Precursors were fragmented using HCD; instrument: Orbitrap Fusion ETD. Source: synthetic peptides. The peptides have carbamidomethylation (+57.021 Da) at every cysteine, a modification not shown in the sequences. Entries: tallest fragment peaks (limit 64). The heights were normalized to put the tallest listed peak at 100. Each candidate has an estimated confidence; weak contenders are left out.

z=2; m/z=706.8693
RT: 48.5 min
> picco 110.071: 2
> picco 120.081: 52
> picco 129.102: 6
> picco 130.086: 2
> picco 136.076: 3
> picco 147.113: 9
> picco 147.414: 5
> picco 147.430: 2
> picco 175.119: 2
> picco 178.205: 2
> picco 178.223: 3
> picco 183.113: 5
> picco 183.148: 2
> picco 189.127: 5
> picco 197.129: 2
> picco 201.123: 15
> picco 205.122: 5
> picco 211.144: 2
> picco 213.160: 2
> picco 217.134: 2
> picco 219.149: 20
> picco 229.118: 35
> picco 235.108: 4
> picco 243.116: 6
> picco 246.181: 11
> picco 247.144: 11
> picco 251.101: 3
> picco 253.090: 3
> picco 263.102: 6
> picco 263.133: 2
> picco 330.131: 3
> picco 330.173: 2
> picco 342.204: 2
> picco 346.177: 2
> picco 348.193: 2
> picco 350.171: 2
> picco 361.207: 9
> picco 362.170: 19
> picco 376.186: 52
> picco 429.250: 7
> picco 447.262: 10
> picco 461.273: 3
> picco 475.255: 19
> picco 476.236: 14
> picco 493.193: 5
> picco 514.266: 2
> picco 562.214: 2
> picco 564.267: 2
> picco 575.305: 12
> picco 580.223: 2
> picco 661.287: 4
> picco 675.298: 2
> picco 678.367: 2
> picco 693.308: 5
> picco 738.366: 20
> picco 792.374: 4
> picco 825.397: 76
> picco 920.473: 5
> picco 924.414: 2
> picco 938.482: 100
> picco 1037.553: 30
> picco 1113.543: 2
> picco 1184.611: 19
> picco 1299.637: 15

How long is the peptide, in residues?
The peptide has 12 residues.

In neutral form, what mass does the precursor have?
First m/z − 1.00728, then × 2: 1411.724 Da.

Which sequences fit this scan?
IDFVLSYVDDVK, 0.99

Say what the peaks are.
147.113 -> y1 | 246.181 -> y2 | 361.207 -> y3 | 476.236 -> y4 | 575.305 -> y5 | 738.366 -> y6 | 825.397 -> y7 | 938.482 -> y8 | 1037.553 -> y9 | 1184.611 -> y10 | 1299.637 -> y11 | 229.118 -> b2 | 376.186 -> b3 | 475.255 -> b4 | 129.102 -> y1-H2O | 130.086 -> y1-NH3 | 920.473 -> y8-H2O | 201.123 -> a2 | 348.193 -> a3 | 447.262 -> a4 | 213.160 -> internal VL | 219.149 -> internal FV-CO | 235.108 -> internal DF-CO | 247.144 -> internal FV | 251.101 -> internal SY | 263.102 -> internal DF | 330.131 -> internal VDD | 350.171 -> internal SYV | 362.170 -> internal DFV | 493.193 -> internal YVDD | 120.081 -> immonium F | 136.076 -> immonium Y